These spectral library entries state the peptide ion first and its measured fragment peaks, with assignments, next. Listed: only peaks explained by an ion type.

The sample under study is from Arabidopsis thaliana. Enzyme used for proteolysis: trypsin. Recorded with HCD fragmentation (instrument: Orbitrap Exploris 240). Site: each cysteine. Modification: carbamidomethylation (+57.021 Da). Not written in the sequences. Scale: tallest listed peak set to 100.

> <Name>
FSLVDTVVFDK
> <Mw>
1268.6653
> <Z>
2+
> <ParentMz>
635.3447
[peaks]
(1122.607, 5) y10
(1035.569, 7) y9
(922.491, 9) y8
(823.427, 16) y7
(708.393, 4) y6
(508.277, 7) y4
(415.220, 5) internal-SLVD
(409.210, 8) y3
(330.182, 9) b3-H2O
(316.152, 4) internal-VDT
(298.141, 4) internal-VDT-H2O
(235.108, 9) b2
(207.113, 10) a2
(147.113, 8) y1
(130.086, 4) y1-NH3
(129.103, 21) y1-H2O
(120.081, 100) immonium F
Confidence in the match: 0.99